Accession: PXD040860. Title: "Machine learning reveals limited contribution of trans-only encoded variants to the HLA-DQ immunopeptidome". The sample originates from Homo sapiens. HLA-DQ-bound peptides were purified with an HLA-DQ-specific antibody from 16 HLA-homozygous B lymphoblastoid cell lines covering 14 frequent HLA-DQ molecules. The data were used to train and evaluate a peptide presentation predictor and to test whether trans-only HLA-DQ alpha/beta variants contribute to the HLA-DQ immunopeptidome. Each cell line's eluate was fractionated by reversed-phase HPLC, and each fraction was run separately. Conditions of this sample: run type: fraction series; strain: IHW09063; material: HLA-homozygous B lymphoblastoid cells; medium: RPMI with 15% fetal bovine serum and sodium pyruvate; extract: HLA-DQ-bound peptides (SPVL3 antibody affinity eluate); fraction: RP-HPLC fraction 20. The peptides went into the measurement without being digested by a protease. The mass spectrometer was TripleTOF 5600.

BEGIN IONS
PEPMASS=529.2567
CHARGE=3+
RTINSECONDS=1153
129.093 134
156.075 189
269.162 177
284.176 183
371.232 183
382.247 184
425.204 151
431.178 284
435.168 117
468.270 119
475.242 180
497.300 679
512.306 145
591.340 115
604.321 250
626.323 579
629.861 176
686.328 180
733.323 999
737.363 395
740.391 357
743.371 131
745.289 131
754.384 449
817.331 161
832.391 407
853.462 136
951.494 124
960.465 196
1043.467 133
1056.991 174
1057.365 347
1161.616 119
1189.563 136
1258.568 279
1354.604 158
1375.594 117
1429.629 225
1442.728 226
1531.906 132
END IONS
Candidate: KSQMEEVQDELIH
Confidence: almost certain
Formula: C66H108N18O25S; Monoisotopic mass: 1584.7454 Da; Precursor mass error: +1.8 ppm; Explained intensity: 41%; Cleavages seen: 7 of 12; Protein match: Epidermal growth factor receptor kinase substrate 8 (EPS8, Q12929); Protein positions: 684-696; Organism: Homo sapiens; Neutral mass: 1584.748 Da; Order not shown by the fragments: K1-M4, D9-E10
Peak labels:
733.32 b6
626.32 y5
754.38 y6
832.39 b7
737.36 y6-17
960.47 b8
156.08 y1
382.25 y3
475.24 b4
269.16 y2
853.46 y7